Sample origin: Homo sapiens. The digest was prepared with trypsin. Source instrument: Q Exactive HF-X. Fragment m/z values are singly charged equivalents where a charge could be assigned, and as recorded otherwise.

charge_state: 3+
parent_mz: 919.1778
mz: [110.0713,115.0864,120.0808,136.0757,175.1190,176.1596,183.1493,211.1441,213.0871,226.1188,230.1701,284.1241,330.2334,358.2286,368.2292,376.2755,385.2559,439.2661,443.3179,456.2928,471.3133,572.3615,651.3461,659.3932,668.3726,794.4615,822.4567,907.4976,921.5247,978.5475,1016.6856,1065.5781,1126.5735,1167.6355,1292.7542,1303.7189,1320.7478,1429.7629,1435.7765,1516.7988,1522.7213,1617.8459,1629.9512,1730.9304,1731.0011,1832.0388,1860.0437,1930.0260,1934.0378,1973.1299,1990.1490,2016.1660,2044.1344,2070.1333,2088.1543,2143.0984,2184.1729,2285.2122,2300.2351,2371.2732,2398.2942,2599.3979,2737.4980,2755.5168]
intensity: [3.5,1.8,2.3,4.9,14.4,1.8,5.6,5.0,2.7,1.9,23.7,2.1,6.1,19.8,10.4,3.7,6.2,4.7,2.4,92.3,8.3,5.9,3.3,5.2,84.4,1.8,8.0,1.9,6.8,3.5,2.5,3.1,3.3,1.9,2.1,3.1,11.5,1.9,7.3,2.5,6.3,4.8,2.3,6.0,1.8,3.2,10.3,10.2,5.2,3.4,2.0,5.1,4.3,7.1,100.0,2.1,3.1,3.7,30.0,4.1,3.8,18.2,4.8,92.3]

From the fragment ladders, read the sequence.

The precursor has m/z 919.1778 and charge 3+, which gives a neutral mass of 2754.512 Da.

y series from the C-terminal end, starting value H2O + H+ (19.018):
y1 175.1190: +156.1012 = R
y3 385.2559: +210.1369 = possibly L/I + P
y4 456.2928: +71.0369 = A
y6 668.3726: +212.0798 = possibly D + P
y ion 1126.5735: +458.2009 = a gap that this step does not resolve
y ion 1435.7765: +309.2030 = a gap that this step does not resolve
y ion 2184.1729: +748.3964 = a gap that this step does not resolve
y ion 2285.2122: +101.0393 = T
y ion 2398.2942: +113.0820 = L/I
Subtract the last y ion from the whole peptide (MH+): 357.22 = Q with the terminal +229.16

The b-ion series, read from the N-terminus, with a start of 1.007 (one proton):
b1 358.2286: +357.2213 = Q with the terminal +229.16
b2 471.3133: +113.0847 = L/I
b3 572.3615: +101.0482 = T
b4 659.3932: +87.0317 = S
b5 822.4567: +163.0635 = Y
b6 921.5247: +99.0680 = V
b7 978.5475: +57.0228 = G
b8 1065.5781: +87.0306 = S
b10 1320.7478: +255.1697 = possibly R + V
b ion 1629.9512: +309.2034 = a gap that this step does not resolve
b ion 1731.0011: +101.0499 = T
b ion 1860.0437: +129.0426 = E
b ion 1973.1299: +113.0862 = L/I
b ion 2088.1543: +115.0244 = D
b ion 2300.2351: +212.0808 = possibly D + P
b ion 2371.2732: +71.0381 = A
From the final b ion to the full peptide (MH+, water subtracted): 366.24 = a gap that this step does not resolve

The steps fix [TMT6plex]-QLTSYVGS(255.1697 Da)(309.2034 Da)TELD(212.0808 Da)A(210.1369 Da)R, where a mass stands for residues that they leave open. L = Leu or Ile.

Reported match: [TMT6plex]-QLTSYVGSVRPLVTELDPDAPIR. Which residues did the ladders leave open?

- VR: calculated 255.170, observed 255.1697
- PLV: calculated 309.205, observed 309.2034
- PD: calculated 212.080, observed 212.0808
- PI: calculated 210.137, observed 210.1369
Whole peptide: calculated 2754.512 Da, measured 2754.512.

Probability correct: 0.99
Ions assigned:
Imm-Y	136.0757
y1	175.1190
int(PL-CO)	183.1493
int(PL)	211.1441
int(DP)	213.0871
whole tag	230.1701
int(PDA)	284.1241
a1	330.2334
b1	358.2286
y3-NH3	368.2292
y3	385.2559
y4-NH3	439.2661
a2	443.3179
y4	456.2928
b2	471.3133
b3	572.3615
y6-NH3	651.3461
b4	659.3932
y6	668.3726
a5	794.4615
b5	822.4567
b6	921.5247
b7	978.5475
b8	1065.5781
y10	1126.5735
a10	1292.7542
b10-NH3	1303.7189
b10	1320.7478
y13	1435.7765
b13	1629.9512
b14	1731.0011
a15	1832.0388
b15	1860.0437
b16	1973.1299
b17-H2O	2070.1333
b17	2088.1543
y20	2184.1729
y21	2285.2122
b19	2300.2351
b20	2371.2732
y22	2398.2942
precursor	2755.5168